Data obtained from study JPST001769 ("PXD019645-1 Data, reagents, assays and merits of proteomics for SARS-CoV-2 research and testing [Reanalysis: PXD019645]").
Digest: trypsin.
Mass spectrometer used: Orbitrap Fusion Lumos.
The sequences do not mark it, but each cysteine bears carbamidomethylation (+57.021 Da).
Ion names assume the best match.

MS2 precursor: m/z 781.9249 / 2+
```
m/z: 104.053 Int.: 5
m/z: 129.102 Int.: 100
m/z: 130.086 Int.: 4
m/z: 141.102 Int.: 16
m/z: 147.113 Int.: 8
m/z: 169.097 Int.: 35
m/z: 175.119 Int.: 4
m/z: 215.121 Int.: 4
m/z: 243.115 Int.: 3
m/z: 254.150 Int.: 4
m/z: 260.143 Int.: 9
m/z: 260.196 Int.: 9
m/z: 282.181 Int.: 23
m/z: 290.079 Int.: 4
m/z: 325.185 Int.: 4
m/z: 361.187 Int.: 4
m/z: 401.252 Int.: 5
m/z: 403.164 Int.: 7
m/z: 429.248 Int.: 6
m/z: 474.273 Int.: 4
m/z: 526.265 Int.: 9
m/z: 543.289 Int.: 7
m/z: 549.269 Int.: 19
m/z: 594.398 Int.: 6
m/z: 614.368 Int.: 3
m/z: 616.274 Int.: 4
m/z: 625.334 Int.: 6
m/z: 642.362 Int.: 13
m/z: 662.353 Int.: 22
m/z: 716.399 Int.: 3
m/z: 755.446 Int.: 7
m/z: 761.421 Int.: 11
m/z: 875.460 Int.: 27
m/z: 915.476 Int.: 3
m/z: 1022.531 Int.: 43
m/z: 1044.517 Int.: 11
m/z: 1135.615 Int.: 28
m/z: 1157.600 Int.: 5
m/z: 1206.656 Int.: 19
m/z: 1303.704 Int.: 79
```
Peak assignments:
147.113 → y1
260.196 → y2
549.269 → y4
662.353 → y5
761.421 → y6
875.460 → y7
1022.531 → y8
1135.615 → y9
1206.656 → y10
1303.704 → y11
716.399 → y12++
260.143 → b2
129.102 → y1-H2O
130.086 → y1-NH3
243.115 → b2-NH3
141.102 → int PA-CO
169.097 → int PA
282.181 → int PAL
290.079 → int CE
361.187 → int FNV
403.164 → int LCE
429.248 → int PALF
474.273 → int LFNV
543.289 → int PALFN
642.362 → int PALFNV
104.053 → imm M
Potential peptides:
* MKPALFNVLCEIK (99%)
Chemical formula: C71H119N17O18S2
Calculated mass: 1561.8360 Da
Explained intensity: 87%
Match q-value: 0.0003
Neutral mass: 1561.835 Da
Order not fixed by the main ion series: C10-E11